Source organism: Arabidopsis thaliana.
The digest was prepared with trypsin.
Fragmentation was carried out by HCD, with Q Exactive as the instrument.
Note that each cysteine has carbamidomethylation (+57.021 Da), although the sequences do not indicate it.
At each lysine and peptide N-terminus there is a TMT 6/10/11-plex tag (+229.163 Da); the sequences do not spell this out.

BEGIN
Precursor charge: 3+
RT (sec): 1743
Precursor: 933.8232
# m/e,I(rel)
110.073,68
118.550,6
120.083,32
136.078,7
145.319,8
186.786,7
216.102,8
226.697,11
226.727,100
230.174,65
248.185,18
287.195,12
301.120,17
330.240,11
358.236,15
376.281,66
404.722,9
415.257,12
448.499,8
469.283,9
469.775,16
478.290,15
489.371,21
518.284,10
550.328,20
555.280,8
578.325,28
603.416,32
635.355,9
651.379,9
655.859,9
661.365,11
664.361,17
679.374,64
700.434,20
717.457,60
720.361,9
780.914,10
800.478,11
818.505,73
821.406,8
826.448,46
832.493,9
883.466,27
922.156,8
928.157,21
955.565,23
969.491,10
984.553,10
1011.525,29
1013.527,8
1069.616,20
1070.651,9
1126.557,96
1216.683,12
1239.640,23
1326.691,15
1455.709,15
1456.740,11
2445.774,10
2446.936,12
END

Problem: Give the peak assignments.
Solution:
1126.557 → b9
818.505 → y5
110.073 → imm. H
376.281 → y1
230.174 → intact tag
679.374 → b5
717.457 → y4
826.448 → b6
120.083 → imm. F
603.416 → y3
1011.525 → b8
578.325 → b4
883.466 → b7
1239.640 → b10
955.565 → y6
489.371 → y2
928.157 → precursor-17^3
1069.616 → y7
550.328 → a4
700.434 → y4-17
301.120 → internal GQD
664.361 → y9-17^2
469.775 → y6-17^2
1326.691 → b11
358.236 → b2
1455.709 → b12
478.290 → y6^2
415.257 → b3
1216.683 → y8
287.195 → b1
661.365 → b5-18
1456.740 → y10-17
330.240 → a2
780.914 → y11^2
651.379 → a5
469.283 → y6-18^2
216.102 → internal TN
136.078 → imm. Y

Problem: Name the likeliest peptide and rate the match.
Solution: GAGYTFGQDISEQFNHTNNLK
Estimated confidence: 99%

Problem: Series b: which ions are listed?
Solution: b1, b2, b3, b4, b5, b6, b7, b8, b9, b10, b11 and b12.

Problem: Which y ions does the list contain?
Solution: y1, y2, y3, y4, y5, y6, y7, y8 and y11.

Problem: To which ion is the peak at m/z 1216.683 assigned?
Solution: m/z 1216.683 is y8: the last 8 residues (FNHTNNLK), charge 1+.